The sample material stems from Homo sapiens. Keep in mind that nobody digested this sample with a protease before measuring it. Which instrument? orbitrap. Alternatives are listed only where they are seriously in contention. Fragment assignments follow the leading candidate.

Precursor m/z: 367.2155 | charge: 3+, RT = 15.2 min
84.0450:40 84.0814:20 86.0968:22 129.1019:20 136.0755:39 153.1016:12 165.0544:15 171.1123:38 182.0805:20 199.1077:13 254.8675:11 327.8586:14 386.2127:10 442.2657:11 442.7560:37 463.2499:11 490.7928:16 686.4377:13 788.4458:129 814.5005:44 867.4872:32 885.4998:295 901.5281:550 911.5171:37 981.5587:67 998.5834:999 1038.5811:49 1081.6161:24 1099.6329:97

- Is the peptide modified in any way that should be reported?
  No, none.

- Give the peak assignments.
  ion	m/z
y8+	998.5834
y7+	901.5281
prec+	1099.6329
y8-NH3+	981.5587
y6+	814.5005
immonium Q-NH3	84.0450
a2+	171.1123
y7-NH3++	442.7560
immonium L/I	86.0968
immonium K-NH3	84.0814
y8-H2O++	490.7928
y5+	686.4377
b2+	199.1077
y7-H2O++	442.2657

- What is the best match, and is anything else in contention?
  TPSQNRKRL (confidence 99%)

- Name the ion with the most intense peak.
  Ion y8+ is the peak at m/z 998.5834: the last 8 residues (PSQNRKRL), charge 1+.

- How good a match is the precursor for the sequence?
  Calculation gives m/z 367.2159, hence an error of -1.0 ppm.